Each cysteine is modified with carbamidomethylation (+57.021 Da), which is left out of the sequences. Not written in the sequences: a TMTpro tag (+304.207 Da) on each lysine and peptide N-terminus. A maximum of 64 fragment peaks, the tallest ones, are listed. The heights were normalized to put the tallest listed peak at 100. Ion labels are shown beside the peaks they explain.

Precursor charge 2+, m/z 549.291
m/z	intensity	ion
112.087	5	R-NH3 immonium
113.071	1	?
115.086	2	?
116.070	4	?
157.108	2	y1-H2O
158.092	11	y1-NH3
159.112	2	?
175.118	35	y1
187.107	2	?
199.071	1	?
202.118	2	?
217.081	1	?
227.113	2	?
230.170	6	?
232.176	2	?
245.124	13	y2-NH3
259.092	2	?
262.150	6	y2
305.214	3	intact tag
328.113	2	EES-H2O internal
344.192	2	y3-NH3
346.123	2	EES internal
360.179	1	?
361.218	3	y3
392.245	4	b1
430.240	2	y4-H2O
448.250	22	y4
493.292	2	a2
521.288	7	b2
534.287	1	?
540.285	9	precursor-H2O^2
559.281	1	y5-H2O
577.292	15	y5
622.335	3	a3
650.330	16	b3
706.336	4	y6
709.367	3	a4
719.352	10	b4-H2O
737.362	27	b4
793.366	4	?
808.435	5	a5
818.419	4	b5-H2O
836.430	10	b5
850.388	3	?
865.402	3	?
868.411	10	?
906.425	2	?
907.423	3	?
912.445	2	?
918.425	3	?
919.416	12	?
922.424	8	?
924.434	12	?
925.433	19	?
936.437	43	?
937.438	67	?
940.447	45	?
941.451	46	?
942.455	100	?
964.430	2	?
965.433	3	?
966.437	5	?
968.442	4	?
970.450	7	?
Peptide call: SEESVSR (near certain, 99%)
Mods: only the fixed ones; Calculated mass: 1096.5685 Da; Share of listed intensity explained: 34%; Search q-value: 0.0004; Measured neutral mass: 1096.567 Da; Order not fixed by the main ion series: none

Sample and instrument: The analysed material came from Homo sapiens. The protein sample was treated with trypsin for digestion. Instrument used: Orbitrap Exploris 480. Fragmentation used: HCD.